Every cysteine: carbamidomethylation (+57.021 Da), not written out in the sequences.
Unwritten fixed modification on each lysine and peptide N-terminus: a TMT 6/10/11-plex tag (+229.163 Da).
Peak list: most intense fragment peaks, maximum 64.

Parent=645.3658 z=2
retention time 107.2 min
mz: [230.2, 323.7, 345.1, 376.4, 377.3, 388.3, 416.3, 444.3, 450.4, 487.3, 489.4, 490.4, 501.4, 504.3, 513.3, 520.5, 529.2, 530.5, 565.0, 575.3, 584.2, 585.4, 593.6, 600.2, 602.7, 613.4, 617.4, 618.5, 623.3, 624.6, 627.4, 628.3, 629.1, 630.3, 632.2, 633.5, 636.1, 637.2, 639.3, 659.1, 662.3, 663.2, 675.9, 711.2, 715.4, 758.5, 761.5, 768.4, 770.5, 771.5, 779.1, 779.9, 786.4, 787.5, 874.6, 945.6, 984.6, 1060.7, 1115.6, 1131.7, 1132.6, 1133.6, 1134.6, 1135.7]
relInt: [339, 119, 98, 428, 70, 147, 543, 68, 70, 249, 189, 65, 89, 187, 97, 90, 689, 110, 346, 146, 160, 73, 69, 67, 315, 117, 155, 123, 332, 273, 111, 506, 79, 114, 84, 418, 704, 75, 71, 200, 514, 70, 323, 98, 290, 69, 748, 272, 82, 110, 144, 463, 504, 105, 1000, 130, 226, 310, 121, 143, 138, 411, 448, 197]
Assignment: WLVSAPTMR
ID confidence: confident, 99%
Precursor error: +0.4 ppm; Backbone bonds with an ion: 7 of 8; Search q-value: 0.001; Taxon: Paratrimastix pyriformis; Measured neutral mass: 1288.717 Da; Stretches of unproven order: P6-T7
What each peak is:
504.3 y4
575.3 y5
662.3 y6
761.5 y7
874.6 y8
416.3 b1
529.2 b2
628.3 b3
715.4 b4
786.4 b5
984.6 b7
1115.6 b8
487.3 y4-17
768.4 b5-18
388.3 a1
501.4 a2
600.2 a3
758.5 a5
636.1 parent-18^2+
629.1 b3 isotope
663.2 y6 isotope
787.5 b5 isotope

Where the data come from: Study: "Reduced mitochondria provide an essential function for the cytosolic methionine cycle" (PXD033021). Organism(s): Paratrimastix pyriformis. Sample details: material: cells; tmt channels: differential centrifugation subcellular fractions (LOPIT). The digestion used trypsin. The fragmentation method was CID, and the measurements were made on Orbitrap Fusion. Low-resolution MS/MS; allow 0.5 m/z on fragment masses.